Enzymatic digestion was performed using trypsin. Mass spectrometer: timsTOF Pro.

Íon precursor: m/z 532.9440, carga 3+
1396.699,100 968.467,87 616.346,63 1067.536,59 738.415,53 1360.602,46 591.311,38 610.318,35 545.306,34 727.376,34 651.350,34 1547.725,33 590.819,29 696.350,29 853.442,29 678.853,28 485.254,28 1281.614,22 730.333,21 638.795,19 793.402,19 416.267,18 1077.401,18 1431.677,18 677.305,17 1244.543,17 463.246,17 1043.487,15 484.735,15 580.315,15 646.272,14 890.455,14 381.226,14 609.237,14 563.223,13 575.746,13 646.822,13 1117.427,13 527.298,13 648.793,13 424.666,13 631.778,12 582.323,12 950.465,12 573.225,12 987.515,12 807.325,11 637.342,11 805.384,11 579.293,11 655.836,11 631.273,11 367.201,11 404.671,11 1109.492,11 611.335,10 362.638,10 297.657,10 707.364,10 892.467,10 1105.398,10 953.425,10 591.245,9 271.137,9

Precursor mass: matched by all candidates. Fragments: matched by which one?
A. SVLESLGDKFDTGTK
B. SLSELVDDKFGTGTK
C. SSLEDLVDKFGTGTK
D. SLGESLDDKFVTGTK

B, namely SLSELVDDKFGTGTK. Series b and y, matched ions: 3 for A, 10 for B, 7 for C and 2 for D.

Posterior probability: 99%
Interpreted peaks:
- y5, 463.246
- y9²⁺, 484.735
- b9-H2O²⁺, 485.254
- y11²⁺, 590.819
- y6, 610.318
- b6-H2O, 611.335
- b12²⁺, 646.822
- y7, 738.415
- y8, 853.442
- y9-H2O, 950.465
- y9, 968.467
- y10, 1067.536
- y13, 1396.699